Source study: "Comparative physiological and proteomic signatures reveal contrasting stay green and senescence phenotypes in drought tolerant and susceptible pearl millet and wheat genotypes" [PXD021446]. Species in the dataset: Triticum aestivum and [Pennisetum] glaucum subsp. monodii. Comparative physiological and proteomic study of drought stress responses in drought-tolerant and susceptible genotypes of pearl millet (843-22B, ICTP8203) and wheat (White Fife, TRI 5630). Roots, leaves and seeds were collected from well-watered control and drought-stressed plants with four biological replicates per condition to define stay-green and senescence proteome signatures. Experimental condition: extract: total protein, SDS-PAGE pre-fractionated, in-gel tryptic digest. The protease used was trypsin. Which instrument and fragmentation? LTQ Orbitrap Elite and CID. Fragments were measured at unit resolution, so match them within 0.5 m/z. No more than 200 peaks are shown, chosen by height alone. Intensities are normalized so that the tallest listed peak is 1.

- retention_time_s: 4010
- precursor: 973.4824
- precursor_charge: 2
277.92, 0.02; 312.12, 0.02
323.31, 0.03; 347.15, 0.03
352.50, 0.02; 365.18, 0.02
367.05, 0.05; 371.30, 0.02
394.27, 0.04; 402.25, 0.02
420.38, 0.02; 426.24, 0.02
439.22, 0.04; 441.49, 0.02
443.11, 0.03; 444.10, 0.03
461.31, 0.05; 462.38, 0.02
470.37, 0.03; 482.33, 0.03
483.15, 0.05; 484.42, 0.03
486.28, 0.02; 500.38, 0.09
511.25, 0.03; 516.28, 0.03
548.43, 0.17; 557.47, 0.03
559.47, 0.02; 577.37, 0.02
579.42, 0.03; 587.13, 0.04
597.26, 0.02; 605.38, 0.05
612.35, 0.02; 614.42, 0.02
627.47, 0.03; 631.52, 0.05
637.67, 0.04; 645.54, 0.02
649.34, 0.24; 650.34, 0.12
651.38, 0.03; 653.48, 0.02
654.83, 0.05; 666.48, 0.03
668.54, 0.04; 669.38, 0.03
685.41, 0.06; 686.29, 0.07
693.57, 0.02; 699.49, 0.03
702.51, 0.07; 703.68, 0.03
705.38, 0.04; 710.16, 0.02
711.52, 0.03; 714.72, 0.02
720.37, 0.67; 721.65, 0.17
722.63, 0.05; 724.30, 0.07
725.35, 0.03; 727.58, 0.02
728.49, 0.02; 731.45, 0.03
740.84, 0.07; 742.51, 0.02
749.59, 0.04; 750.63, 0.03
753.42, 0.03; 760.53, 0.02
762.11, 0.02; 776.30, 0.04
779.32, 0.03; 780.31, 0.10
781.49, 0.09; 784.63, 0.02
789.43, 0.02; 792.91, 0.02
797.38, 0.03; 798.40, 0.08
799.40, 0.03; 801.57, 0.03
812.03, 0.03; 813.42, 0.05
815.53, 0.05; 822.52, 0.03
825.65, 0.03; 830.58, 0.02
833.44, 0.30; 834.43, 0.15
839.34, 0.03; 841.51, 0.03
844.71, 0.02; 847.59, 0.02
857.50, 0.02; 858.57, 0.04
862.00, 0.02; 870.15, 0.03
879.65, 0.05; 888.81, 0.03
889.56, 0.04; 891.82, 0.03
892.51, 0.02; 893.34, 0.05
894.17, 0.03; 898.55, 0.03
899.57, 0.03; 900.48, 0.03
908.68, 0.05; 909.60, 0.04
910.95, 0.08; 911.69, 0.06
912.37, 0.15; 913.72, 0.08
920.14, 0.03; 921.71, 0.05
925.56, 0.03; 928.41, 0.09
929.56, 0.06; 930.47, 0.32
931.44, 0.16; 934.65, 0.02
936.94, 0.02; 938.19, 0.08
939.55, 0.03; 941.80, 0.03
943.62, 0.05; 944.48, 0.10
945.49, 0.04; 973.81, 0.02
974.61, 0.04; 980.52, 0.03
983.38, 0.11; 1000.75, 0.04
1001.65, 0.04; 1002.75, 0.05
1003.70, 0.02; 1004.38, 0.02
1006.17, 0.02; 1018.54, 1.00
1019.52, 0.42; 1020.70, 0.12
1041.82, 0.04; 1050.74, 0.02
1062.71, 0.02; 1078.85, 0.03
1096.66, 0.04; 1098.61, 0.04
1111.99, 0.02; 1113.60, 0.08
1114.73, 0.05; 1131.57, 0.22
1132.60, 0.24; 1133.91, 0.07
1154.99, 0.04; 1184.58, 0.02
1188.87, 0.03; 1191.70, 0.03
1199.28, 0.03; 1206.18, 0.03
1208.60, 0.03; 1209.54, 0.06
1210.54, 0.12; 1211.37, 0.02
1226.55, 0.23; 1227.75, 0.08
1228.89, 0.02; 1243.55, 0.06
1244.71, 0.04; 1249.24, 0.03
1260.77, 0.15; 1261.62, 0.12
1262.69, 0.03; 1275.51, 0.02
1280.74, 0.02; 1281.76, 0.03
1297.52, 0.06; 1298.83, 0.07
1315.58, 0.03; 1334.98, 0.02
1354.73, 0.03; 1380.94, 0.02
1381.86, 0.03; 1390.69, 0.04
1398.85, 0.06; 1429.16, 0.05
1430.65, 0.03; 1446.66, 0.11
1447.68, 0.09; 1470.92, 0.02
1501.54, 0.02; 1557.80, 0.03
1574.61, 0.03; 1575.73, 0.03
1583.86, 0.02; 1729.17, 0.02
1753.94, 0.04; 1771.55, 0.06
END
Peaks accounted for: y3 = 347.15 | y4 = 461.31 | y5 = 548.43 | y6 = 649.34 | y7 = 720.37 | y8 = 833.44 | y10 = 1018.54 | y11 = 1131.57 | y12 = 1260.77 | y14 = 1446.66 | b5 = 500.38 | b7 = 686.29 | b9 = 928.41 | b12 = 1226.55 | y9-NH3 = 944.48 | y15-NH3 = 1557.80 | b5-H2O = 482.33 | b5-NH3 = 483.15 | b8-H2O = 797.38 | b8-NH3 = 798.40 | b12-H2O = 1208.60 | b12-NH3 = 1209.54 | b18-H2O = 1753.94 | b11 or y11-H2O = 1113.60 | y6+i = 650.34 | b8-NH3+i = 799.40 | y8+i = 834.43 | b9+i = 929.56 | y9-NH3+i = 945.49 | y10+i = 1019.52 | y12+i = 1261.62 | y14+i = 1447.68
Potential peptides:
#1 VASNQGEELGQIATSNATR [99%]
Modified residues: none
Formula: C78H132N26O32
Calculated mass: 1944.9501 Da
Error: +0.1 ppm
Explained intensity: 42%
Bond coverage: 10 of 18
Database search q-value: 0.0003
Protein match: Citrate synthase (LOC123123023, A0A3B6MYE4)
Precursor neutral mass: 1944.950 Da
Order not shown by the fragments: V1-Q5, G6-E7, G10-Q11, A17-R19